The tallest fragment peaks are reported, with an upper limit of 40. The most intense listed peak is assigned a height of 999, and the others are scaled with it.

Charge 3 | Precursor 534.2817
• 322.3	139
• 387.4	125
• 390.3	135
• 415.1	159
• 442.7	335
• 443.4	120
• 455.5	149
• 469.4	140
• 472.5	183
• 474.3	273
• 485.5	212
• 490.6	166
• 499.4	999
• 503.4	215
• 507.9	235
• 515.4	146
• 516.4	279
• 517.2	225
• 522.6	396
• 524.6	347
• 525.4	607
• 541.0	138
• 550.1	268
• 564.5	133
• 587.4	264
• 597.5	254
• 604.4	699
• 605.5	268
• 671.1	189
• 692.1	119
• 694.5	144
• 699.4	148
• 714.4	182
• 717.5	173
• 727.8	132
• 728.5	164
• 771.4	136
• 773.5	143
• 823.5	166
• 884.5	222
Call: YHNQIDILTIENK (60%); YHNQIDLLTIENK (35%)
Measured neutral mass: 1599.823 Da
Marked peaks (best match): 390.3 y3, 415.1 b3, 442.7 b7²⁺, 499.4 b8²⁺, 503.4 y4, 550.1 b9²⁺, 597.5 b10-H2O²⁺, 604.4 y5, 605.5 y5 isotope, 671.1 b11²⁺, 717.5 y6, 727.8 b12²⁺, 771.4 b6, 884.5 b7

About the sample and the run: Organisms in this study: Bathymodiolus thermophilus and Bathymodiolus azoricus. Enzyme: trypsin. Fragment tolerance: 0.5 m/z.